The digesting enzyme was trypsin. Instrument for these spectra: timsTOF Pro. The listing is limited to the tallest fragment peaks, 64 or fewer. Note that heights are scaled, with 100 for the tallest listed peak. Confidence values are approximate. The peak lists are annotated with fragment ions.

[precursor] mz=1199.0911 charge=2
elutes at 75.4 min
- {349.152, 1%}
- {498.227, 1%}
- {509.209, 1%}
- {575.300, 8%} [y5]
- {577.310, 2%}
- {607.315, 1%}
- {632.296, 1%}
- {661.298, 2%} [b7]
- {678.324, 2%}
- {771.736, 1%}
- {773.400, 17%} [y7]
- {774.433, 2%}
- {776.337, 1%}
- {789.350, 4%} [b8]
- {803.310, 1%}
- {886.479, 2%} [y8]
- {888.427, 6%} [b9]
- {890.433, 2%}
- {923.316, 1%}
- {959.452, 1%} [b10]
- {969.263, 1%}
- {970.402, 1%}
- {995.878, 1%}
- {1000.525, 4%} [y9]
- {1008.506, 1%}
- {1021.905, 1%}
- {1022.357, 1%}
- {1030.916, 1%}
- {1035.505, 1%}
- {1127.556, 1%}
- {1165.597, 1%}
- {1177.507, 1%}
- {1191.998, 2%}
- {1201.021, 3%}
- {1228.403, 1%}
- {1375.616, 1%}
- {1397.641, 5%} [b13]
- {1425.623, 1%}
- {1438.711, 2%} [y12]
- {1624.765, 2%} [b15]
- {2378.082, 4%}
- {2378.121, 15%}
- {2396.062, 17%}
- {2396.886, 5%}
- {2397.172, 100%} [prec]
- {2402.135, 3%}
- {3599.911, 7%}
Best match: GSAC(+57.02)VSVQVAQFYNIPTPTETK - 90%
Modifications: carbamidomethylation on C4; Precursor mass error: -0.2 ppm; Matched intensity: 63%; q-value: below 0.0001; Protein: LOW QUALITY PROTEIN: alpha-2-macroglobulin-like (LOC113115112, A0A6P6QY62); Measured neutral mass: 2396.168 Da; Residues whose order the peaks leave open: G1-V7, Q11-Y13, P16-T17, P18-K22